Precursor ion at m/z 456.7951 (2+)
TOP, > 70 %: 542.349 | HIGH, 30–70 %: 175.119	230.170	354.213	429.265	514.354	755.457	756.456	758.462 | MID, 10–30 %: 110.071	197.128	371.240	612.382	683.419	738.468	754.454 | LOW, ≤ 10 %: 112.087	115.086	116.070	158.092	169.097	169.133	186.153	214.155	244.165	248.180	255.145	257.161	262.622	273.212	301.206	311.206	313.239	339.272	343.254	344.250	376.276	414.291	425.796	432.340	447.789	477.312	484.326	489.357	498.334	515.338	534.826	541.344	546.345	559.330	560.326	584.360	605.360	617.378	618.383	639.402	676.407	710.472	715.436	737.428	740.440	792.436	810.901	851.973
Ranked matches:
  [TMT6plex]-AAGLVPR [low]
  [TMT6plex]-AAGLPVR [low]
These differ by one swap of neighbours.
Labelled peaks (top candidate): 112.087 -> R-NH3 immonium; 158.092 -> y1-NH3; 169.133 -> internal VP-CO; 175.119 -> y1; 197.128 -> internal VP; 230.170 -> whole tag; 255.145 -> y2-NH3; 273.212 -> a1; 301.206 -> b1; 344.250 -> a2; 354.213 -> y3-NH3; 371.240 -> y3; 429.265 -> b3; 447.789 -> precursor-H2O(2+); 484.326 -> y4; 514.354 -> a4; 541.344 -> y5; 542.349 -> b4; 612.382 -> y6; 710.472 -> a6; 738.468 -> b6

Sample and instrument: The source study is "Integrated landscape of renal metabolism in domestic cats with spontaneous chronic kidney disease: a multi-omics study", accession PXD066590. The origin of the sample is Felis catus. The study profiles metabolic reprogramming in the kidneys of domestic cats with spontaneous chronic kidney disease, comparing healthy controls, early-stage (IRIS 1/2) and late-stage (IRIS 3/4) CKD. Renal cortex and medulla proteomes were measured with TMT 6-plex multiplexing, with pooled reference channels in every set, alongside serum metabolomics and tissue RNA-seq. Proteins were subjected to digestion with trypsin. Mass spectrometer: Orbitrap Fusion Lumos.